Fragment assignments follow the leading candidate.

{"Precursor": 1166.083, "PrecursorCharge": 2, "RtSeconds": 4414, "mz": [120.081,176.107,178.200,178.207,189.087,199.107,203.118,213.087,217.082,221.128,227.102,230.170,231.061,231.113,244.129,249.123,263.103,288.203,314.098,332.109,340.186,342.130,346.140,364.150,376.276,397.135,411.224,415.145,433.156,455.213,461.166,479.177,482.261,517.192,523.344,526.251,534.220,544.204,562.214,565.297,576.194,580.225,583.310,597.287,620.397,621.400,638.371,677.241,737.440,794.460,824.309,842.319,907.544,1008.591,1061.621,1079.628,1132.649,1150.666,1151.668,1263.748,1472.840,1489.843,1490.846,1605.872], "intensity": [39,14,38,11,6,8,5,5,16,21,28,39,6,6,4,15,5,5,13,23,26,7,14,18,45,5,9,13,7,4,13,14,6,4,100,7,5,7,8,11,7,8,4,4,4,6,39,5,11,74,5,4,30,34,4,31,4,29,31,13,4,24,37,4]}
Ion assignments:
mz,ion
376.276,y1
523.344,y2
638.371,y3
737.440,y4
794.460,y5
907.544,y6
1008.591,y7
1079.628,y8
1150.666,y9
1263.748,y10
1489.843,y12
249.123,b2
364.150,b3
479.177,b4
580.225,b5
842.319,b7
1061.621,y8-18
1132.649,y9-18
231.113,b2-18
346.140,b3-18
461.166,b4-18
562.214,b5-18
824.309,b7-18
221.128,a2
189.087,int. TD-28
199.107,int. PE-28
213.087,int. DP
217.082,int. TD
227.102,int. PE
231.061,int. DD
244.129,int. AAT
263.103,int. FD
314.098,int. TDD-18
332.109,int. TDD
340.186,int. PEL
342.130,int. DPE
411.224,int. PELA
433.156,int. TDDT
455.213,int. DPEL
482.261,int. PELAA
583.310,int. PELAAT
120.081,immonium F
230.170,cleaved tag
1151.668,y9 M+1
1490.846,y12 M+1
Suggested sequence: FTDDTFDPELAATIGVDFK[TMT6plex]
Estimated confidence: 99%
Modified residues: a TMT 6/10/11-plex tag on K19
Explained intensity: 85%
Bonds covered: 15 of 18
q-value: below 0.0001
Protein: Ras-related protein Rab-18 (Rab18, P35293)
Position in protein: 28-46
Organism: Mus musculus
Neutral mass: 2330.151 Da

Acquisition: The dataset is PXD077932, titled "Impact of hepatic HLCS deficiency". The analysed material came from Mus musculus. Conditions of this sample: run type: fraction series; material: liver; genotype: Hlcs floxed; time: 24 h fasted; tmt mix: eGFP-injected control and iCre-injected Hlcs liver knockout; fraction: 16. The proteins had been digested by trypsin. The instrument in this experiment was Orbitrap Fusion Lumos; ions were fragmented by HCD.